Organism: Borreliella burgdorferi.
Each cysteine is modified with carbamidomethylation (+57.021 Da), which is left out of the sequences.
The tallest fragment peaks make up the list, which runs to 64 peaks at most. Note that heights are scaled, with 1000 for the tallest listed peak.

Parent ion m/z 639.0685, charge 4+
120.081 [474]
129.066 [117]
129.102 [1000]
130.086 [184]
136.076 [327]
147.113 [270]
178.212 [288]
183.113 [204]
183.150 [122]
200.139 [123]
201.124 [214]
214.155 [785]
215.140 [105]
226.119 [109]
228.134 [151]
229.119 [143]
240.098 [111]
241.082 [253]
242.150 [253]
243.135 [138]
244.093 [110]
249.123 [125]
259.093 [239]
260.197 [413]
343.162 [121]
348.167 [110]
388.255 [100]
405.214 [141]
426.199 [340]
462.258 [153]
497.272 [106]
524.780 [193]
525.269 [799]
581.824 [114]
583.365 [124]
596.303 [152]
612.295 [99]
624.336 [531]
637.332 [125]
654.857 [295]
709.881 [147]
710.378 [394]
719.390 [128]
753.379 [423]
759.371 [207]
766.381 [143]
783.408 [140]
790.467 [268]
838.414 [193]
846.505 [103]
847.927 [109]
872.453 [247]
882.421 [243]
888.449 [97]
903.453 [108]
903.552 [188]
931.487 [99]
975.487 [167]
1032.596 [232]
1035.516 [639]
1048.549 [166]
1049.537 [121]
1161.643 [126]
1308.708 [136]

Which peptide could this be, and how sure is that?
[Acetyl]-VM[Oxidation]QDVVEEEQFEEISKISDLK 90%

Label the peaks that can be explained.
* 147.11 = y1
* 260.20 = y2
* 462.26 = y4
* 790.47 = y7
* 903.55 = y8
* 1032.60 = y9
* 1161.64 = y10
* 1308.71 = y11
* 654.86 = y11^2+
* 783.41 = y13^2+
* 847.93 = y14^2+
* 129.10 = y1-H2O
* 130.09 = y1-NH3
* 709.88 = y12-H2O^2+
* 710.38 = y12-NH3^2+
* 903.45 = y15-H2O^2+
* 343.16 = internal QDV
* 120.08 = Imm-F

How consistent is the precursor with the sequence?
Computed m/z 639.0624, giving +9.6 ppm error.